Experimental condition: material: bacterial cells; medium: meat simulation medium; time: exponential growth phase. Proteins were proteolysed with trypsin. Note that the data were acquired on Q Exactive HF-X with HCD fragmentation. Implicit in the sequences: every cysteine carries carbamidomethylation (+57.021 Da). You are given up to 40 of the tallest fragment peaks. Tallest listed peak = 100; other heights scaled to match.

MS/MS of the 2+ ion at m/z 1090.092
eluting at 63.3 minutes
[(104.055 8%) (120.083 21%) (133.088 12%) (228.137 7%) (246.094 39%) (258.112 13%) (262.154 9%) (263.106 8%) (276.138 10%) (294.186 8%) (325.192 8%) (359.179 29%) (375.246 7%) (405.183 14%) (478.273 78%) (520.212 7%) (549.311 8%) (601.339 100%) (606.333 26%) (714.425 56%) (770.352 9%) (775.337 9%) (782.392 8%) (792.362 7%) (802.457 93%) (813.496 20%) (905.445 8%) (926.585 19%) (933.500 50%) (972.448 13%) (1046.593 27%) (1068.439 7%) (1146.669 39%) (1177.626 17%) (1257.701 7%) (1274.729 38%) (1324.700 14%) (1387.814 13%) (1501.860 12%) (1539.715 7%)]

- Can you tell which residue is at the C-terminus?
  Arginine, R.

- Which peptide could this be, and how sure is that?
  {"LSTNDFNIQGYLVLPEISR": 0.99}

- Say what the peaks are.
  120.083 (imm(F)) | 228.137 (int NI) | 262.154 (y2) | 263.106 (int DF) | 601.339 (y5) | 714.425 (y6) | 775.337 (b7-NH3) | 792.362 (b7) | 813.496 (y7) | 905.445 (b8) | 926.585 (y8) | 1146.669 (y10) | 1257.701 (y11-NH3) | 1274.729 (y11) | 1387.814 (y12) | 1501.860 (y13)

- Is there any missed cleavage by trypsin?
  Missed cleavages: none.

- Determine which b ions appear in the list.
  b7 and b8.

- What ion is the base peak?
  m/z: 601.339 | Ion: y5 | Description: the last 5 residues (PEISR), charge 1+